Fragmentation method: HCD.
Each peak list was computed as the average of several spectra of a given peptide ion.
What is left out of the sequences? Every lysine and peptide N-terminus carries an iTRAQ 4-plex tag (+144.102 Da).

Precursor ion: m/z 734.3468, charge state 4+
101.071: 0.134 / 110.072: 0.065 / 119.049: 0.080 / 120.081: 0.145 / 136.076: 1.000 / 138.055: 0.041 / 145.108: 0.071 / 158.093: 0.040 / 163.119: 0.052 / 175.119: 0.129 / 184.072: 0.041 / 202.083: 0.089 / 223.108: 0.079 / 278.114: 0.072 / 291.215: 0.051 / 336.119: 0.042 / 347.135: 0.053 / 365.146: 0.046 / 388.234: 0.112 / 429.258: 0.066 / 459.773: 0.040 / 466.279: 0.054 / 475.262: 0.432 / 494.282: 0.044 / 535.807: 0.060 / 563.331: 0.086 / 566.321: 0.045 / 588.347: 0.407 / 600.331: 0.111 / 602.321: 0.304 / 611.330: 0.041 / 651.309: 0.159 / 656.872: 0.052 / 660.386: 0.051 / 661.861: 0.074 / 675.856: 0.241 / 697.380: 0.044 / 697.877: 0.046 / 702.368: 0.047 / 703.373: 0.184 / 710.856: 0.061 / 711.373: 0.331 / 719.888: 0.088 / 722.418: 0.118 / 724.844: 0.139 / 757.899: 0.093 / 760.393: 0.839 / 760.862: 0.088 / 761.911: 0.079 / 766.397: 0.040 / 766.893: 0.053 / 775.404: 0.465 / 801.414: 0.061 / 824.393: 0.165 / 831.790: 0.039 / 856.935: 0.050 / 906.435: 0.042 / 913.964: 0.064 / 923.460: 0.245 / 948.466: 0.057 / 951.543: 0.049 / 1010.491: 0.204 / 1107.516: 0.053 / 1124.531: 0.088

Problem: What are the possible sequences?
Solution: {"NGLHRPVS[Phospho]TDFAQYNSYGDISGGVR": 0.90, "NGLHRPVST[Phospho]DFAQYNSYGDISGGVR": 0.05}
The site of the modification is ambiguous.

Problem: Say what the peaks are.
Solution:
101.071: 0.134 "imm(Q)" / 110.072: 0.065 "imm(H)" / 119.049: 0.080 "n/a" / 120.081: 0.145 "imm(F)" / 136.076: 1.000 "imm(Y)" / 138.055: 0.041 "n/a" / 145.108: 0.071 "whole tag" / 158.093: 0.040 "y1-NH3" / 163.119: 0.052 "n/a" / 175.119: 0.129 "y1" / 184.072: 0.041 "internal NS-H2O" / 202.083: 0.089 "internal NS" / 223.108: 0.079 "n/a" / 278.114: 0.072 "internal YN" / 291.215: 0.051 "n/a" / 336.119: 0.042 "internal YGD" / 347.135: 0.053 "internal YNS-H2O" / 365.146: 0.046 "internal YNS" / 388.234: 0.112 "y4" / 429.258: 0.066 "b3" / 459.773: 0.040 "b7(2+)" / 466.279: 0.054 "n/a" / 475.262: 0.432 "y5" / 494.282: 0.044 "b8-H3PO4(2+)" / 535.807: 0.060 "n/a" / 563.331: 0.086 "n/a" / 566.321: 0.045 "b4" / 588.347: 0.407 "y6" / 600.331: 0.111 "n/a" / 602.321: 0.304 "b10-H3PO4(2+)" / 611.330: 0.041 "n/a" / 651.309: 0.159 "b10(2+)" / 656.872: 0.052 "n/a" / 660.386: 0.051 "n/a" / 661.861: 0.074 "n/a" / 675.856: 0.241 "b11-H3PO4(2+)" / 697.380: 0.044 "n/a" / 697.877: 0.046 "n/a" / 702.368: 0.047 "n/a" / 703.373: 0.184 "y7" / 710.856: 0.061 "n/a" / 711.373: 0.331 "b12-H3PO4(2+)" / 719.888: 0.088 "n/a" / 722.418: 0.118 "b5" / 724.844: 0.139 "b11(2+)" / 757.899: 0.093 "n/a" / 760.393: 0.839 "y8" / 760.862: 0.088 "n/a" / 761.911: 0.079 "n/a" / 766.397: 0.040 "n/a" / 766.893: 0.053 "n/a" / 775.404: 0.465 "b13-H3PO4(2+)" / 801.414: 0.061 "n/a" / 824.393: 0.165 "b13(2+)" / 831.790: 0.039 "n/a" / 856.935: 0.050 "b14-H3PO4(2+)" / 906.435: 0.042 "y9-NH3" / 913.964: 0.064 "b15-H3PO4(2+)" / 923.460: 0.245 "y9" / 948.466: 0.057 "n/a" / 951.543: 0.049 "n/a" / 1010.491: 0.204 "y10" / 1107.516: 0.053 "y11-NH3" / 1124.531: 0.088 "y11"

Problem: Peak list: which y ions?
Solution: y1, y4, y5, y6, y7, y8, y9, y10 and y11.

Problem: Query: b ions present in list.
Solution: b3, b4, b5, b7, b10, b11 and b13.

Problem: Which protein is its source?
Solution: Actin-binding LIM protein 1 (Ablim1, Q8K4G5), residues 745 to 769.